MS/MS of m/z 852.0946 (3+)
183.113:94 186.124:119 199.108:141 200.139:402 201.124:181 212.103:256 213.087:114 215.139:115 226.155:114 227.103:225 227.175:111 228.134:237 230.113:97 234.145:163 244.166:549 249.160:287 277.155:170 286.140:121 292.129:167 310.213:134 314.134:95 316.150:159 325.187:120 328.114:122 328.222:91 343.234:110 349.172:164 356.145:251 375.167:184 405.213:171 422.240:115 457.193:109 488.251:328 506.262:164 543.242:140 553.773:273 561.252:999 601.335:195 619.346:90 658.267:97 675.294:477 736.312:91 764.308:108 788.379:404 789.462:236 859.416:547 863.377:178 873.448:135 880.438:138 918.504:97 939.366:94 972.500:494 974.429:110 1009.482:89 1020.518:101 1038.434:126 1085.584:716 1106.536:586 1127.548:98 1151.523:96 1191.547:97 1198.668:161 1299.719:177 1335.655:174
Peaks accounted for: 244.166: y2+, 343.234: y3+, 880.438: y8+, 1009.482: y9+, 1106.536: y10+, 553.773: y10++, 228.134: b2+, 873.448: b8+, 1020.518: b9+, 1335.655: b12+, 226.155: y2-H2O+, 200.139: a2+, 314.134: PTD internal, 316.150: SLD internal, 356.145: PEE internal, 457.193: PEET internal
First choice: NLGKPTDFFSLDLPEETSGYVPK (fairly high)
PTMs: none; Formula: C117H176N26O38; Mass error: -0.7 ppm; Explained intensity: 26%; Bonds covered: 9 of 22; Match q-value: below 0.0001; Protein: Membrane-bound lytic murein transglycosylase D (mltD, B6EJV5); Position in protein: 214-236; Measured neutral mass: 2553.262 Da; Order not fixed by the main ion series: N1-L2, G3-F8, S10-D12, E16-Y20, P22-K23

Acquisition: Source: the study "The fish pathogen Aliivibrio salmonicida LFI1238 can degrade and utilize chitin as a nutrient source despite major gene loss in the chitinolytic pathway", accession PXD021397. Species: Aliivibrio salmonicida LFI1238. The study tests whether the fish pathogen Aliivibrio salmonicida LFI1238 can degrade and use chitin despite gene decay in its chitinolytic pathway. Proteomics was done on cultures grown on beta-chitin as the sole carbon source, split into supernatant, cell pellet and substrate-bound fractions, to detect the chitinase and lytic polysaccharide monooxygenases. Sample details: strain: LFI1238; medium: minimal medium with 1% beta-chitin as sole carbon source; time: mid-exponential phase. Protein digestion was performed with trypsin. Run on Q Exactive, fragmented with HCD.